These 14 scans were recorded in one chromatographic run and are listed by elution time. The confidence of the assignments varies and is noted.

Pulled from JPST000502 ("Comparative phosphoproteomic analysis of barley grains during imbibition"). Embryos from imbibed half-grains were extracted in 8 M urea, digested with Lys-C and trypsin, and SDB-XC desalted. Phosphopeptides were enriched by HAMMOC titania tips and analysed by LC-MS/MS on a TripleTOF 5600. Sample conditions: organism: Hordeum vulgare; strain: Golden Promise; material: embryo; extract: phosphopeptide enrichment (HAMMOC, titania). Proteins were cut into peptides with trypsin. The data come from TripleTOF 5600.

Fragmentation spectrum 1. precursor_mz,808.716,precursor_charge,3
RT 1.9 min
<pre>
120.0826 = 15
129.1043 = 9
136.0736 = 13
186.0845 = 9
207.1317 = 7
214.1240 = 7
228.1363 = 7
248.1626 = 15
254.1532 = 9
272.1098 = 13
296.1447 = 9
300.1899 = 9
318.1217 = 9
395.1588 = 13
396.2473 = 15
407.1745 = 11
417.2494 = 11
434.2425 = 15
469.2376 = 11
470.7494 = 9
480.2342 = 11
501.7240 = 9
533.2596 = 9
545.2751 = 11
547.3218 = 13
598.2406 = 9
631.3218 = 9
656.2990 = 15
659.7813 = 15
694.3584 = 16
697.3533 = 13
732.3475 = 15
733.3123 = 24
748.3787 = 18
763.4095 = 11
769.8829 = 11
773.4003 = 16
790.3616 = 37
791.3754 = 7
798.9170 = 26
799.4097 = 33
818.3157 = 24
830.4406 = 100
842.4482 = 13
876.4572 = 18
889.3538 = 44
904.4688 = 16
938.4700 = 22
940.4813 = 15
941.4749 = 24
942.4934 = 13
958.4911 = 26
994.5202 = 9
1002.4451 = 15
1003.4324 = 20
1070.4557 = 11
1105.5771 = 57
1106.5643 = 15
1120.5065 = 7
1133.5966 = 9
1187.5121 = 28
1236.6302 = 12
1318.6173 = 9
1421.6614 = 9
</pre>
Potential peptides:
  RPPS[+79.9663]GGADAIGQMFQGPELWTK picked at isotope +1 [0.90]
Calculated mass: 2422.1141 Da
What each peak is:
* 248.1626 = y2+
* 434.2425 = y3+
* 547.3218 = y4+
* 830.4406 = y7+
* 958.4911 = y8+
* 1105.5771 = y9+
* 1236.6302 = y10+
* 1421.6614 = y12+
* 818.3157 = b8+
* 889.3538 = b9+
* 1002.4451 = b10+
* 501.7240 = b10++
* 1187.5121 = b12+
* 659.7813 = b13++
* 733.3123 = b14++
* 940.4813 = y8-H2O+
* 941.4749 = y8-NH3+
* 470.7494 = y8-H2O++
* 791.3754 = b9-H3PO4+
* 904.4688 = b10-H3PO4+
* 545.2751 = b12-H3PO4++
* 407.1745 = int. QMF
* 120.0826 = imm. F

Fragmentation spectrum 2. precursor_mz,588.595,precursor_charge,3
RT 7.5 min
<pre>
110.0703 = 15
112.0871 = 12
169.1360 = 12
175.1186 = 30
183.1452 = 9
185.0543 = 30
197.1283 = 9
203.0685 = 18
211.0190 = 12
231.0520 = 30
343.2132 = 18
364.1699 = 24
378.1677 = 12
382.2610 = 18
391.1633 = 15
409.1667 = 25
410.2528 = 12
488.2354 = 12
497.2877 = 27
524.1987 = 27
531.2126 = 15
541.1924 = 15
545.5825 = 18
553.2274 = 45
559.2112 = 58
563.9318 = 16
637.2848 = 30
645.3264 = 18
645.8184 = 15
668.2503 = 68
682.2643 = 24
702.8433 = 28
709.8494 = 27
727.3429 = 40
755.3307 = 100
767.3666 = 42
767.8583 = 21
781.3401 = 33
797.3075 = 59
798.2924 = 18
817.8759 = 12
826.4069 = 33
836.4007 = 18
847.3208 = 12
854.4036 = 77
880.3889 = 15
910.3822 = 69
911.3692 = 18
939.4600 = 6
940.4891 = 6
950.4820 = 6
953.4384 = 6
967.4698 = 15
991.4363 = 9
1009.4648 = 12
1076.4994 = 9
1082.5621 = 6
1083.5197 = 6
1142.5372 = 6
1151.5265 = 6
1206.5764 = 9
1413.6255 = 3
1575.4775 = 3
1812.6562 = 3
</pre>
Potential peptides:
  DDDGRPVVLDC[+305.0682]VR [0.90]
Calculated mass: 1762.7614 Da
What each peak is:
* 175.1186 = y1+
* 682.2643 = y3+
* 797.3075 = y4+
* 910.3822 = y5+
* 709.8494 = y10++
* 767.3666 = y11++
* 559.2112 = b5+
* 755.3307 = b7+
* 378.1677 = b7++
* 854.4036 = b8+
* 967.4698 = b9+
* 991.4363 = y6-H2O+
* 541.1924 = b5-H2O+
* 836.4007 = b8-H2O+
* 203.0685 = a2+
* 531.2126 = a5+
* 727.3429 = a7+
* 826.4069 = a8+
* 197.1283 = int. PV
* 410.2528 = int. GRPV
* 112.0871 = imm. R-NH3

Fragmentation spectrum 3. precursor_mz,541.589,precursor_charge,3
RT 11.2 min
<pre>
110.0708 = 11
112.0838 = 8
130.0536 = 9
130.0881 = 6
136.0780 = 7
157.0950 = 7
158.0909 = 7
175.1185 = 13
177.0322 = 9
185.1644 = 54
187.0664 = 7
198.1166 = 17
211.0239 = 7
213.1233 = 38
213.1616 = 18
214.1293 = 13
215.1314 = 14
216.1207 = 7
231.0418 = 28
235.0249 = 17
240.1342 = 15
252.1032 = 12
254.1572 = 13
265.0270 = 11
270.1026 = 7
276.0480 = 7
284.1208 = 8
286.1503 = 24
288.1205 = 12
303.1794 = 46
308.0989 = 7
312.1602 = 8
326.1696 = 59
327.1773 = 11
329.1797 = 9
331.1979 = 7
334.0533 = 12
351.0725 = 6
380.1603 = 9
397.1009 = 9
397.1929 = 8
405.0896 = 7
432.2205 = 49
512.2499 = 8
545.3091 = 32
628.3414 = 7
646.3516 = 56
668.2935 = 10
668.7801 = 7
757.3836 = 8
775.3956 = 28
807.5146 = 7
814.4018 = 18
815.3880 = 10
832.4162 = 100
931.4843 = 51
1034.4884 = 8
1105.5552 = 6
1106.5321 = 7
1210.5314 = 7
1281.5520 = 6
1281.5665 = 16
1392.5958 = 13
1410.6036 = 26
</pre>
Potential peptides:
  VIAC[+305.0682]VGETLEQR [0.85]
Calculated mass: 1621.7440 Da
What each peak is:
* 175.1185 = y1+
* 303.1794 = y2+
* 432.2205 = y3+
* 545.3091 = y4+
* 646.3516 = y5+
* 775.3956 = y6+
* 832.4162 = y7+
* 931.4843 = y8+
* 1410.6036 = y10+
* 213.1616 = b2+
* 158.0909 = y1-NH3+
* 286.1503 = y2-NH3+
* 628.3414 = y5-H2O+
* 757.3836 = y6-H2O+
* 814.4018 = y7-H2O+
* 815.3880 = y7-NH3+
* 1392.5958 = y10-H2O+
* 185.1644 = a2+
* 288.1205 = int. GET

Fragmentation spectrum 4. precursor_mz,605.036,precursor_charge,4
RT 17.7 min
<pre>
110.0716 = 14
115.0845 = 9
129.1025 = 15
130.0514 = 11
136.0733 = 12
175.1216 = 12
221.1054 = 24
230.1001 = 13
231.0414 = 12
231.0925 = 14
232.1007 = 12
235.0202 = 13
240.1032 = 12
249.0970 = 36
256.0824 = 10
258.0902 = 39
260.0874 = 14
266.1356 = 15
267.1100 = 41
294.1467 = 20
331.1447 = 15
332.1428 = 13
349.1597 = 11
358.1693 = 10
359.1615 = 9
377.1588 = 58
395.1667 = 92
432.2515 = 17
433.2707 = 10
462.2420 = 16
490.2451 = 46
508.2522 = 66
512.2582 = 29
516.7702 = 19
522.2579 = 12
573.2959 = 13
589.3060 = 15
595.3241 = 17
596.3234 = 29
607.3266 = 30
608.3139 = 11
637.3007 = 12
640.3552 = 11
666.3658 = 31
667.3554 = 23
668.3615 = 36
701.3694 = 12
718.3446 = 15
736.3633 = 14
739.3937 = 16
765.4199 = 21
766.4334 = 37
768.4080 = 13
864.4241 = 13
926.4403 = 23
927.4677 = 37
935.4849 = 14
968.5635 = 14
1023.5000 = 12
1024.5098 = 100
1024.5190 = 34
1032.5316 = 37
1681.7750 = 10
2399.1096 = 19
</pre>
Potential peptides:
  EHQIVEQLC[+305.0682]PGLKDEVM[+15.9949]K [0.85]
Calculated mass: 2416.1073 Da
What each peak is:
* 294.1467 = y2+
* 522.2579 = y4+
* 935.4849 = y8+
* 1032.5316 = y9+
* 516.7702 = y9++
* 1681.7750 = y12+
* 637.3007 = y14+++
* 267.1100 = b2+
* 395.1667 = b3+
* 508.2522 = b4+
* 607.3266 = b5+
* 736.3633 = b6+
* 864.4241 = b7+
* 129.1025 = y1-H2O+
* 249.0970 = b2-H2O+
* 377.1588 = b3-H2O+
* 490.2451 = b4-H2O+
* 589.3060 = b5-H2O+
* 718.3446 = b6-H2O+
* 110.0716 = imm. H

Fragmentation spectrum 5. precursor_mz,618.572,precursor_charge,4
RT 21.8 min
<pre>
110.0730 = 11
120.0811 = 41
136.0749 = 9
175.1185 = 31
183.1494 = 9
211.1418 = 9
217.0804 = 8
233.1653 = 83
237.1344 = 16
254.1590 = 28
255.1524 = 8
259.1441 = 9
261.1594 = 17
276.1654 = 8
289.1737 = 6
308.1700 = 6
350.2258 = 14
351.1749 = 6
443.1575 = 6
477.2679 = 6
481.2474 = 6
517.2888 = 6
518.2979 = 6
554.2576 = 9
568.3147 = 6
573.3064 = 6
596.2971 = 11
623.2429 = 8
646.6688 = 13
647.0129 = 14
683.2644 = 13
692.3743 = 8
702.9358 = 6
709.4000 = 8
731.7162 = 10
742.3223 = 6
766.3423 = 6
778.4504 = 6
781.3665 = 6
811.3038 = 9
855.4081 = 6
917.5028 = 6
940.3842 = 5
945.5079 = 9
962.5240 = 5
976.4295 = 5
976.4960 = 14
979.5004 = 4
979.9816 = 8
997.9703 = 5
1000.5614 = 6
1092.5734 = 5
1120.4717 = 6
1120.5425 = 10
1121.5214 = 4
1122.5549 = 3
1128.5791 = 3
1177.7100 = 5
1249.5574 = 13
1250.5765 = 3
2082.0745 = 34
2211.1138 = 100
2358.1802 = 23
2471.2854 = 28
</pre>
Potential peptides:
  IFPRPTSGPLRPIVQC[+305.0682]QTR [0.35]
What each peak is:
* 175.1185 = y1+
* 276.1654 = y2+
* 1249.5574 = y8+
* 2211.1138 = y17+
* 2358.1802 = y18+
* 261.1594 = b2+
* 477.2679 = b9++
* 259.1441 = y2-NH3+
* 233.1653 = a2+
* 183.1494 = int. PL-CO
* 211.1418 = int. PL
* 254.1590 = int. PR
* 120.0811 = imm. F

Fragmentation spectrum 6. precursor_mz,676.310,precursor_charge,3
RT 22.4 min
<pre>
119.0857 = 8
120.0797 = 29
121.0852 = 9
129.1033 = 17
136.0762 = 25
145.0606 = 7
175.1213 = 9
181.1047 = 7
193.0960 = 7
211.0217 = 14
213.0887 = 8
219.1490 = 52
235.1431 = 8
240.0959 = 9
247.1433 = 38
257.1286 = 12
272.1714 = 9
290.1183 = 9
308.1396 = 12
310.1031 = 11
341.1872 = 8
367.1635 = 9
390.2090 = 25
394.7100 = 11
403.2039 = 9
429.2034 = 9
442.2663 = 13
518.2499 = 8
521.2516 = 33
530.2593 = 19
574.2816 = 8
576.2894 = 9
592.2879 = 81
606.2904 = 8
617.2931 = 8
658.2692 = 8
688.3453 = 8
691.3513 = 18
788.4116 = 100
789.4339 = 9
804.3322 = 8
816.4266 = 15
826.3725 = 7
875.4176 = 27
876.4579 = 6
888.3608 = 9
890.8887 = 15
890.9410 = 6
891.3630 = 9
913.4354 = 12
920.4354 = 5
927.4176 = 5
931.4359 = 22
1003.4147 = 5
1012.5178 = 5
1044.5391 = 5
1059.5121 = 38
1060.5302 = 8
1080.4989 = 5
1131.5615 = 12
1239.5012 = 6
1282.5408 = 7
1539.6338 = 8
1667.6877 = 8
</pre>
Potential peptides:
  VFLQQQC[+305.0682]SPVAMSQR [0.85]
Calculated mass: 2025.9071 Da
What each peak is:
* 175.1213 = y1+
* 390.2090 = y3+
* 521.2516 = y4+
* 592.2879 = y5+
* 691.3513 = y6+
* 788.4116 = y7+
* 394.7100 = y7++
* 1539.6338 = y11+
* 1667.6877 = y12+
* 890.8887 = y13++
* 247.1433 = b2+
* 1239.5012 = b8+
* 574.2816 = y5-H2O+
* 219.1490 = a2+
* 290.1183 = int. AMS
* 120.0797 = imm. F

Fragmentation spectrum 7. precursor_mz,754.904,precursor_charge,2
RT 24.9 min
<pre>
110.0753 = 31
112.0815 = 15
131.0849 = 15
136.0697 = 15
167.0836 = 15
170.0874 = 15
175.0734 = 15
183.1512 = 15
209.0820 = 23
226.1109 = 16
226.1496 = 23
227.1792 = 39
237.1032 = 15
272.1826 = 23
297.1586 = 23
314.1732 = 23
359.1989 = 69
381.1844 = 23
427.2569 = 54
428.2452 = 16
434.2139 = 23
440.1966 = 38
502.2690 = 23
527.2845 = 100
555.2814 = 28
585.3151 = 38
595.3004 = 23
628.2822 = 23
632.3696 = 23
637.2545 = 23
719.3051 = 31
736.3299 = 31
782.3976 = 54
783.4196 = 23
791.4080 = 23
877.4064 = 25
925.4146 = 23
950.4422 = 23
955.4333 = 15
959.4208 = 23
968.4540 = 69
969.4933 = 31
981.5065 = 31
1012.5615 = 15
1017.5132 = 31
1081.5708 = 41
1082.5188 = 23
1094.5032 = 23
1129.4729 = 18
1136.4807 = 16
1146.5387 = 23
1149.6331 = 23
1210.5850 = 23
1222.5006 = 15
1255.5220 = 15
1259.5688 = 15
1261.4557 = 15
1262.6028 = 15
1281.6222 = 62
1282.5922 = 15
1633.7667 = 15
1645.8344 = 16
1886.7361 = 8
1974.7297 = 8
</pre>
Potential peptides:
  LLAELGEGPTPAPDK picked at isotope +1 [0.99]
Calculated mass: 1506.7930 Da
What each peak is:
* 359.1989 = y3+
* 527.2845 = y5+
* 782.3976 = y8+
* 968.4540 = y10+
* 1081.5708 = y11+
* 1210.5850 = y12+
* 1281.6222 = y13+
* 227.1792 = b2+
* 427.2569 = b4+
* 783.4196 = b8+
* 981.5065 = b10+
* 1149.6331 = b12+
* 950.4422 = y10-H2O+
* 314.1732 = int. LAE

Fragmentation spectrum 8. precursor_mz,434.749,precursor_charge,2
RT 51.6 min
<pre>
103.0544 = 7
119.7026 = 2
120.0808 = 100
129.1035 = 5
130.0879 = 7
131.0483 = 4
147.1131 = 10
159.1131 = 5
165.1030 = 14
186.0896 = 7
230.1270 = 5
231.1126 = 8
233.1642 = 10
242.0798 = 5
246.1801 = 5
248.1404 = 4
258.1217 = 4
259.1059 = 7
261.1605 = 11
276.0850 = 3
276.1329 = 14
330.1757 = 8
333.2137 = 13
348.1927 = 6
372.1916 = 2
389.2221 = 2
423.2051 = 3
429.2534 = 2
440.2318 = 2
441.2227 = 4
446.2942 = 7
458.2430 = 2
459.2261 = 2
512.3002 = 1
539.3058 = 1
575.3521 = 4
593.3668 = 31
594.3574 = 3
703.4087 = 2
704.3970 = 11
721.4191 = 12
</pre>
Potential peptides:
  FQFLSVK [0.99]
Calculated mass: 867.4854 Da
What each peak is:
* 147.1131 = y1+
* 246.1801 = y2+
* 333.2137 = y3+
* 446.2942 = y4+
* 593.3668 = y5+
* 721.4191 = y6+
* 276.1329 = b2+
* 423.2051 = b3+
* 129.1035 = y1-H2O+
* 130.0879 = y1-NH3+
* 575.3521 = y5-H2O+
* 703.4087 = y6-H2O+
* 704.3970 = y6-NH3+
* 258.1217 = b2-H2O+
* 259.1059 = b2-NH3+
* 248.1404 = a2+
* 233.1642 = int. FL-CO
* 261.1605 = int. FL
* 348.1927 = int. FLS
* 120.0808 = imm. F

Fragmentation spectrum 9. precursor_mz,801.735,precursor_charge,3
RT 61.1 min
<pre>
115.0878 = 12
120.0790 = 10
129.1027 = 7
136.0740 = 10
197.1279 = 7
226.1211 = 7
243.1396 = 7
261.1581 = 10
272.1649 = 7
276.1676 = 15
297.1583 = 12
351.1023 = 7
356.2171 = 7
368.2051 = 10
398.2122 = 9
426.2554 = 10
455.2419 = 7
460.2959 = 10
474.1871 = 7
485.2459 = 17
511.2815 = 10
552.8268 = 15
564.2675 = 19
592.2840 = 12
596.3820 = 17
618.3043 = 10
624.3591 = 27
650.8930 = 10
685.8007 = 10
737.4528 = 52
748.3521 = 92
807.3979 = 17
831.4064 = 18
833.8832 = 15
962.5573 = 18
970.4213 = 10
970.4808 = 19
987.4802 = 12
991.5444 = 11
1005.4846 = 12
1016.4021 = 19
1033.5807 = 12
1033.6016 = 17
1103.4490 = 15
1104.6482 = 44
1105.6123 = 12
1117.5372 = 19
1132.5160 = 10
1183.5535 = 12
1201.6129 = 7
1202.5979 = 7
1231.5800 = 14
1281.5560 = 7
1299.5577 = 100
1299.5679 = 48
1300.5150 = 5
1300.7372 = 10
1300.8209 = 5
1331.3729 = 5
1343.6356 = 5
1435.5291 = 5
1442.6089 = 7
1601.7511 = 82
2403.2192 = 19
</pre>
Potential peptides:
  LPTAQLLPQAAPVSST[+79.9663]PSGSSGTR [0.85]
  LPTAQLLPQAAPVSS[+79.9663]TPSGSSGTR [0.05]
The site of the modification is ambiguous.
Calculated mass: 2402.1843 Da
What each peak is, taking the likeliest candidate:
* 276.1676 = y2+
* 564.2675 = y6+
* 748.3521 = y8+
* 1016.4021 = y10+
* 1103.4490 = y11+
* 1299.5577 = y13+
* 685.8007 = y14++
* 833.8832 = y17++
* 511.2815 = b5+
* 624.3591 = b6+
* 737.4528 = b7+
* 962.5573 = b9+
* 1033.6016 = b10+
* 1104.6482 = b11+
* 1300.7372 = b13+
* 831.4064 = y9-H3PO4+
* 1281.5560 = y13-H2O+
* 1343.6356 = y15-H3PO4+
* 197.1279 = int. PV

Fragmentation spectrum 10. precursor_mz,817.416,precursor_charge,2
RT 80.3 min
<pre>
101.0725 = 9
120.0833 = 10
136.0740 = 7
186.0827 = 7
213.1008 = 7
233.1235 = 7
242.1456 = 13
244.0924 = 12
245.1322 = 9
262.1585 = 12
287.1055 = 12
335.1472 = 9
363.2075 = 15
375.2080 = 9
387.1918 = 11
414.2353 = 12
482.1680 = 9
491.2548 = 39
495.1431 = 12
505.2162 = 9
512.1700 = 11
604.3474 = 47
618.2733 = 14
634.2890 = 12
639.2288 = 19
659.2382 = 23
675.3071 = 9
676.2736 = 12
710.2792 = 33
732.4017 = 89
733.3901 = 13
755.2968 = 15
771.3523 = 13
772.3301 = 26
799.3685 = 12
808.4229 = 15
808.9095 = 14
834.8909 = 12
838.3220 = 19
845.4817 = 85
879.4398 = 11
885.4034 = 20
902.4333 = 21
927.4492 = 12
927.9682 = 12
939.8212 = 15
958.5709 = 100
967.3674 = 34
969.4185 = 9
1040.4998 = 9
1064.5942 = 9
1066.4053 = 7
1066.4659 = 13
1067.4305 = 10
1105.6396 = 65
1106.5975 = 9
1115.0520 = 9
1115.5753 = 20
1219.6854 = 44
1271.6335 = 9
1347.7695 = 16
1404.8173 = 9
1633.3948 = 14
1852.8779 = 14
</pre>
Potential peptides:
  NN[+0.9840]GQNFLIQLQTSR [0.85]
  N[+0.9840]NGQNFLIQLQTSR [0.10]
The site of the modification is ambiguous.
Calculated mass: 1632.8220 Da
What each peak is, taking the likeliest candidate:
* 491.2548 = y4+
* 604.3474 = y5+
* 732.4017 = y6+
* 845.4817 = y7+
* 958.5709 = y8+
* 1105.6396 = y9+
* 1219.6854 = y10+
* 676.2736 = b6+
* 902.4333 = b8+
* 1271.6335 = b11+
* 414.2353 = y7-H2O++
* 512.1700 = b5-NH3+
* 659.2382 = b6-NH3+
* 771.3523 = b7-H2O+
* 772.3301 = b7-NH3+
* 885.4034 = b8-NH3+
* 808.4229 = precursor-H2O++
* 808.9095 = precursor-NH3++
* 101.0725 = imm. Q
* 120.0833 = imm. F

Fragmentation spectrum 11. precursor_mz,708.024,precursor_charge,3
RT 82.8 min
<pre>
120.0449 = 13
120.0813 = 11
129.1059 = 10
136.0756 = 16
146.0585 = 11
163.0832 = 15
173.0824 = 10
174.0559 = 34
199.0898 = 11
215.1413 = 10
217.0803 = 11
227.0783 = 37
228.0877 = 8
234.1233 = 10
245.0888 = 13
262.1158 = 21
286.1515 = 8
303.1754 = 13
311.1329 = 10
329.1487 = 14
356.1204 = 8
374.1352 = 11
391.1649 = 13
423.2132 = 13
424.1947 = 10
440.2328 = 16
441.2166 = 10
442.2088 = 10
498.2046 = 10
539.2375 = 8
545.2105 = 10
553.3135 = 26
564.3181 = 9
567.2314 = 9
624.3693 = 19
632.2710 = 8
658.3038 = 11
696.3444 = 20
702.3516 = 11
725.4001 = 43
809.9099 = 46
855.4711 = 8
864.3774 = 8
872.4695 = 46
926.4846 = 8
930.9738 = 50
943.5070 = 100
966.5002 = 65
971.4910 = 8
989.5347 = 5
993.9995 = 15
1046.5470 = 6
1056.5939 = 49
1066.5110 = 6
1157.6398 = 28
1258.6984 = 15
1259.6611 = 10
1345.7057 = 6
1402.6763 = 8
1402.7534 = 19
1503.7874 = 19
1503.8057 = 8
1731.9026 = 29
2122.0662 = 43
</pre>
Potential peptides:
  W[+3.9949]AELDTGSTTIAFTALHQR [0.90]
Calculated mass: 2121.0491 Da
What each peak is:
* 303.1754 = y2+
* 440.2328 = y3+
* 553.3135 = y4+
* 624.3693 = y5+
* 725.4001 = y6+
* 872.4695 = y7+
* 943.5070 = y8+
* 1056.5939 = y9+
* 1157.6398 = y10+
* 1258.6984 = y11+
* 1345.7057 = y12+
* 1402.7534 = y13+
* 1503.7874 = y14+
* 809.9099 = y15++
* 1731.9026 = y16+
* 930.9738 = y17++
* 966.5002 = y18++
* 262.1158 = b2+
* 391.1649 = b3+
* 864.3774 = b8+
* 286.1515 = y2-NH3+
* 423.2132 = y3-NH3+
* 926.4846 = y8-NH3+
* 234.1233 = a2+
* 702.3516 = precursor-NH3+++
* 217.0803 = int. DT
* 120.0813 = imm. F

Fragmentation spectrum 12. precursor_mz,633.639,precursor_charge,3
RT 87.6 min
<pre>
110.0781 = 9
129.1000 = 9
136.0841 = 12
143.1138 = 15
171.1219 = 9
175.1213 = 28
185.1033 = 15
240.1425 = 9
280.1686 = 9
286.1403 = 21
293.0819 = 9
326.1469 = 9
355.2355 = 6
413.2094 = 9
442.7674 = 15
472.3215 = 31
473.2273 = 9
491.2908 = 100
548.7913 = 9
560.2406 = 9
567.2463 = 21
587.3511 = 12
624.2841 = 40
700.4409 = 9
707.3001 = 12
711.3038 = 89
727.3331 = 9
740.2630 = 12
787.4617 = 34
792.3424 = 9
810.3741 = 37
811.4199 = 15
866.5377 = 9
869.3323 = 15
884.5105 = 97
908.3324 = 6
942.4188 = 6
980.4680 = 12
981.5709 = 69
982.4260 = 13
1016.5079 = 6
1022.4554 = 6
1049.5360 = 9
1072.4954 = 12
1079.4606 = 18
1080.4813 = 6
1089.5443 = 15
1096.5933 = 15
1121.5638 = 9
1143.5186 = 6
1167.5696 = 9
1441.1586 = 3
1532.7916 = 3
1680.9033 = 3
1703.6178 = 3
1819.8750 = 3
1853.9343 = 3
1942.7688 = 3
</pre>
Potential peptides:
  FSPNNFAPTIVSGSW[+3.9949]DR [0.40]
What each peak is:
* 175.1213 = y1+
* 567.2463 = y4+
* 624.2841 = y5+
* 711.3038 = y6+
* 810.3741 = y7+
* 1121.5638 = y10+
* 560.2406 = b5+
* 1089.5443 = b10+
* 1072.4954 = b10-NH3+
* 326.1469 = int. PNN

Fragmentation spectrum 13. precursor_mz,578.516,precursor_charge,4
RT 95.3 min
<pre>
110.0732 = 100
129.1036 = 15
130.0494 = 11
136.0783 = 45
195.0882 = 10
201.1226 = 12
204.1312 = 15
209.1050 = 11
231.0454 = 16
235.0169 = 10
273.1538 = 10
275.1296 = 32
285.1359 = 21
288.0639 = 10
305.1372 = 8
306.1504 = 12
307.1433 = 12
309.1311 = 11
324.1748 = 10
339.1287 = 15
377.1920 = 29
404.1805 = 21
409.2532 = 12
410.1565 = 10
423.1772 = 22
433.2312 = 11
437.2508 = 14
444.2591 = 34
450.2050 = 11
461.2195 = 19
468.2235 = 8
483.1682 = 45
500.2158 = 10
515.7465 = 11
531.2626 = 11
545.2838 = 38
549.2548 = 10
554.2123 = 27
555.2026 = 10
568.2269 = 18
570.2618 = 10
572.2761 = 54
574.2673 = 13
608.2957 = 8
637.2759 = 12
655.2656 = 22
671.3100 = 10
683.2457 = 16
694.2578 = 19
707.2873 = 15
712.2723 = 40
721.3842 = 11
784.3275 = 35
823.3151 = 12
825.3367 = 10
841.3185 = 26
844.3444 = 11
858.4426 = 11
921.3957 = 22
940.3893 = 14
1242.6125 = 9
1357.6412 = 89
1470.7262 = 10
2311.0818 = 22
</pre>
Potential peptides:
  ISVHHFHGNNVDLGTAC[+305.0682]GK [0.50]
What each peak is:
* 683.2457 = y4+
* 841.3185 = y6+
* 201.1226 = b2+
* 437.2508 = b4+
* 721.3842 = b6+
* 858.4426 = b7+
* 572.2761 = b10++
* 1242.6125 = b11+
* 1357.6412 = b12+
* 1470.7262 = b13+
* 129.1036 = y1-H2O+
* 823.3151 = y6-H2O+
* 409.2532 = a4+
* 309.1311 = int. HGN
* 423.1772 = int. HGNN
* 110.0732 = imm. H

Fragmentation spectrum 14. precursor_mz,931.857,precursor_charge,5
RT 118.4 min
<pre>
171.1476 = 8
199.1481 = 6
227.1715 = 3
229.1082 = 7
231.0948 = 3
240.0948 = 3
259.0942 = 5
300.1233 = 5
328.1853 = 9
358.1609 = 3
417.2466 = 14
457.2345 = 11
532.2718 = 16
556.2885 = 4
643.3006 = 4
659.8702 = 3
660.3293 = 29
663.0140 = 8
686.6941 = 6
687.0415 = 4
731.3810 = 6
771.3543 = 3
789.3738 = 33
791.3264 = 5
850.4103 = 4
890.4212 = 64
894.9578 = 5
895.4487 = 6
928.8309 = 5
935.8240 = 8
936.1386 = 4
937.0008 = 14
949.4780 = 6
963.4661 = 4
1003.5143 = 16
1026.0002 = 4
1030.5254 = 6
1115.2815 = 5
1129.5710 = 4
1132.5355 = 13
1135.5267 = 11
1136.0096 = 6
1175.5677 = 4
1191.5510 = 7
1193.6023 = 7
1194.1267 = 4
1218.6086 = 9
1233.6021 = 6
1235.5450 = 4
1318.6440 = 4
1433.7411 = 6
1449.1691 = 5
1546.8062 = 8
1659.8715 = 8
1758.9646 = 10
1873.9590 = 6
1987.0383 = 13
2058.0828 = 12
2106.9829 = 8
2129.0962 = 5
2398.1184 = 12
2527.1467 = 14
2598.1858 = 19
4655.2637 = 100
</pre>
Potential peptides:
  VVEEVANAHGGRVDILVNNAAEQYVRPC[+305.0682]ITEITEQDLER [0.80]
What each peak is:
* 417.2466 = y3+
* 532.2718 = y4+
* 660.3293 = y5+
* 789.3738 = y6+
* 890.4212 = y7+
* 1003.5143 = y8+
* 1132.5355 = y9+
* 1233.6021 = y10+
* 2106.9829 = y15+
* 1135.5267 = y16++
* 2398.1184 = y17+
* 2527.1467 = y18+
* 2598.1858 = y19+
* 1449.1691 = y22++
* 328.1853 = b3+
* 457.2345 = b4+
* 556.2885 = b5+
* 949.4780 = b9+
* 1433.7411 = b14+
* 1546.8062 = b15+
* 1659.8715 = b16+
* 1758.9646 = b17+
* 937.0008 = b18++
* 1987.0383 = b19+
* 663.0140 = b19+++
* 2058.0828 = b20+
* 686.6941 = b20+++
* 2129.0962 = b21+
* 1129.5710 = b22++
* 1193.6023 = b23++
* 643.3006 = y5-NH3+
* 771.3543 = y6-H2O+
* 171.1476 = a2+
* 4655.2637 = precursor+
* 259.0942 = int. EE
* 358.1609 = int. VEE